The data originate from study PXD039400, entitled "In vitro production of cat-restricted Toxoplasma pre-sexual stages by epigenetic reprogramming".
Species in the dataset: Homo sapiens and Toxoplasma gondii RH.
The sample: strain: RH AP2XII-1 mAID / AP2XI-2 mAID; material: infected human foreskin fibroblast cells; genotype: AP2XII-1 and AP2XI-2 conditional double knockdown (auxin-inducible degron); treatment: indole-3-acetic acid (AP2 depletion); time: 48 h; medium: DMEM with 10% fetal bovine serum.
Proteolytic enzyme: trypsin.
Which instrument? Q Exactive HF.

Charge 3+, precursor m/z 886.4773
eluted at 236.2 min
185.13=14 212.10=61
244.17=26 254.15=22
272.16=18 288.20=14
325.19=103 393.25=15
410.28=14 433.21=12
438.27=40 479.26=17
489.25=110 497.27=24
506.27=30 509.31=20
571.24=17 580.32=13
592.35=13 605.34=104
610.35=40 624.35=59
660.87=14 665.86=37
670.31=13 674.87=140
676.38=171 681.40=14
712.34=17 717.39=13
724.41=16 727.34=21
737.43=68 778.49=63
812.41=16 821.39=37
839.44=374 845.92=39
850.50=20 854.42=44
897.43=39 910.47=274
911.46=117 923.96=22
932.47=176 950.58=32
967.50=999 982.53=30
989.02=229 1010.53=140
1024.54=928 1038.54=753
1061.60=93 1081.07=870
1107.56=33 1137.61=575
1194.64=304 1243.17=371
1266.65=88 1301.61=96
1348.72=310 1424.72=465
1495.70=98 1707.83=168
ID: ATPNLIAIRPADGTEVAGAYAVW[Dioxidation]LR, 0.90
Mods: dioxidation on W23; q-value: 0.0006; Neutral mass: 2656.410 Da; Order not shown by the fragments: A1-T2, N4-L5, P10-D12, G13-T14, L24-R25
Assignments: 288.20 y2 +LR, 506.27 y3 +W[Dioxidation], 605.34 y4 +V, 676.38 y5 +A, 839.44 y6 +Y, 910.47 y7 +A, 967.50 y8 +G, 1038.54 y9 +A, 1137.61 y10 +V, 1266.65 y11 +E, 1424.72 y13 +GT, 1707.83 y16 +PAD, 854.42 y16++, 932.47 y17++ +R, 989.02 y18++ +I, 1024.54 y19++ +A, 1081.07 y20++ +I, 1194.64 y22++ +NL, 1243.17 y23++ +P, 497.27 b5, 681.40 b7 +IA, 950.58 b9 +IR, 489.25 y3-NH3, 845.92 y16-NH3++, 923.96 y17-NH3++, 479.26 b5-H2O, 592.35 b6-H2O, 982.53 b20-H2O++, 185.13 internal-IA, 212.10 internal-PN, 325.19 internal-PNL, 438.27 internal-PNLI, 509.31 internal-PNLIA